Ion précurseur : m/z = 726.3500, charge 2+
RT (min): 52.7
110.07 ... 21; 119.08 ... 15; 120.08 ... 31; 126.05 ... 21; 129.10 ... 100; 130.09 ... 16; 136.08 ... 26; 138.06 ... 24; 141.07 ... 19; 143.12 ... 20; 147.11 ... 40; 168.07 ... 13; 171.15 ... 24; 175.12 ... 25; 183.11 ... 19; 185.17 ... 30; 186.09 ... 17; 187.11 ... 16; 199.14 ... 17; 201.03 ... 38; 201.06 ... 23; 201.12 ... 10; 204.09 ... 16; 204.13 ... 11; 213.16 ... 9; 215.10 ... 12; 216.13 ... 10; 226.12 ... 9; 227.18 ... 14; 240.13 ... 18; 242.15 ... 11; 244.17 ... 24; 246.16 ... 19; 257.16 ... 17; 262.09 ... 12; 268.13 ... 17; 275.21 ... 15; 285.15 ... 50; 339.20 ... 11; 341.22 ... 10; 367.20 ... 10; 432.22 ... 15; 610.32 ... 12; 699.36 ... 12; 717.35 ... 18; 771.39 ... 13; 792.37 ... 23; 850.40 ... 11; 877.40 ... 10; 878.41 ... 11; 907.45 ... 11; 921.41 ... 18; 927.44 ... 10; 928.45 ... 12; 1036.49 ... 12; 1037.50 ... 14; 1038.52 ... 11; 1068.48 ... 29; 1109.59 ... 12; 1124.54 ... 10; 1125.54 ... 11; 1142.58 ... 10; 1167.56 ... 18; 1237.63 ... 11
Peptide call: QGVVFETC(+57.02)VNNGK (prob. 99%)
Mods: carbamidomethylation on C8; Theoretical neutral mass: 1450.6875 Da; Mass error: -1.4 ppm; Bond coverage: 8 of 12; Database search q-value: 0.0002; Taxon: Tenebrio molitor; Precursor neutral mass: 1450.685 Da
Explained peaks: {"120.08": "Imm-F", "129.10": "y1-H2O", "130.09": "y1-NH3", "147.11": "y1", "186.09": "b2", "187.11": "y2-NH3", "204.13": "y2", "257.16": "a3", "268.13": "b3-NH3", "285.15": "b3", "367.20": "b4-NH3", "432.22": "y4", "717.35": "p-H2O²⁺", "792.37": "y7", "921.41": "b8", "1068.48": "y9", "1167.56": "y10"}

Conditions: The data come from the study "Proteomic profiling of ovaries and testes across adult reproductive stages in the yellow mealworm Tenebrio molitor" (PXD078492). The analysed material came from Tenebrio molitor. Sample conditions: material: ovary; time: 1 days post-eclosion. Proteins were subjected to digestion with trypsin. MS instrument: Q Exactive HF | fragmentation: HCD.